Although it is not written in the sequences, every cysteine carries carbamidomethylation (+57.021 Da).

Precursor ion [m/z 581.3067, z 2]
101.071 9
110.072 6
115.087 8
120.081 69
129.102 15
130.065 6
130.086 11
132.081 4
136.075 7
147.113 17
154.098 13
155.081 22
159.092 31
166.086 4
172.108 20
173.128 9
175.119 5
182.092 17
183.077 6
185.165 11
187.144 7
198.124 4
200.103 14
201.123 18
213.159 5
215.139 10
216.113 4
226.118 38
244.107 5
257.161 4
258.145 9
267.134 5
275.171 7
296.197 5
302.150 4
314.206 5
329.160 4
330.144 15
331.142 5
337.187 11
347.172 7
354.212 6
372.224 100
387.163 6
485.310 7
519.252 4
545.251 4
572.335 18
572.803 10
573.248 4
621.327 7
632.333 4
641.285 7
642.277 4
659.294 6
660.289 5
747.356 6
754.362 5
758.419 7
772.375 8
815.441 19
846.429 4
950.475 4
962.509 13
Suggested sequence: QAFGWSLPQK
Assignment confidence: 0.99
Other contenders: n/a
Molecular formula: C55H80N14O14
Calculated mass: 1160.5978 Da
Error: +0.9 ppm
Explained intensity: 73%
Bonds covered: 8 of 9
Species: Homo sapiens
Observed mass: 1160.599 Da
Residues the ladder does not order: Q1-A2
Ion assignments: a1+ = 101.071; F immonium = 120.081; y1-H2O+ = 129.102; y1-NH3+ = 130.086; y1+ = 147.113; W immonium = 159.092; a2+ = 172.108; SL-CO internal = 173.128; b2-H2O+ = 182.092; b2-NH3+ = 183.077; PQ-CO internal = 198.124; b2+ = 200.103; SL internal = 201.123; GW-CO internal = 216.113; PQ internal = 226.118; GW internal = 244.107; y2-H2O+ = 257.161; y2-NH3+ = 258.145; y2+ = 275.171; b3-H2O+ = 329.160; b3-NH3+ = 330.144; GWS internal = 331.142; b3+ = 347.172; y3-H2O+ = 354.212; y3+ = 372.224; b4-NH3+ = 387.163; y4+ = 485.310; y5+ = 572.335; b5-NH3+ = 573.248; b6-H2O+ = 659.294; y6+ = 758.419; b7-H2O+ = 772.375; y7+ = 815.441; y8+ = 962.509

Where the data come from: Species of origin: Homo sapiens. The sample: run type: fraction series; strain: MHCC97H; material: cells; health: hepatocellular carcinoma; method: Q Exactive, data-dependent LC-MS/MS. MS2 fragmentation method: HCD.